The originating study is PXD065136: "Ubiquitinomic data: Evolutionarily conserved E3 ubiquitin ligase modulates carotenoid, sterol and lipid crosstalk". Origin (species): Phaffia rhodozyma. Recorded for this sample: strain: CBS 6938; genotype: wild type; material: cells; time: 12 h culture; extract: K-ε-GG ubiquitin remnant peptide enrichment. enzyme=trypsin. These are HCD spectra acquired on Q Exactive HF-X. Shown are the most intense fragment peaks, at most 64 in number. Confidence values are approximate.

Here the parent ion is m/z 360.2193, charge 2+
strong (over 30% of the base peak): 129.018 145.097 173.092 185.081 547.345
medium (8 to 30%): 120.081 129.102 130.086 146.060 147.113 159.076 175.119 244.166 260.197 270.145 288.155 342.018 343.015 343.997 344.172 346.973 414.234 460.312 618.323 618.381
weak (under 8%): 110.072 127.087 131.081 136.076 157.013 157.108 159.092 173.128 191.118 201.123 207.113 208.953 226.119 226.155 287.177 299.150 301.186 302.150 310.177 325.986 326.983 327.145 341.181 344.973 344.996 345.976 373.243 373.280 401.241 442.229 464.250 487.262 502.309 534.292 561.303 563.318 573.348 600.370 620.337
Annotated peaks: 147.113: y(1) +K | 260.197: y(2) +I | 373.280: y(3) +L | 460.312: y(4) +S | 547.345: y(5) +S | 618.381: y(6) +A | 173.092: b(2) +TA | 129.102: y(1)-H2O | 130.086: y(1)-NH3 | 600.370: y(6)-H2O | 442.229: b(5)-H2O | 145.097: a(2) | 270.145: SSL-H2O internal | 288.155: SSL internal | 401.241: SSLI internal
Best match: TASSLIK
ID confidence: 65%
Lower-ranked matches: TASSILK, probability 35%
These differ only by I and L, which have the same mass.
Neutral mass: 718.424 Da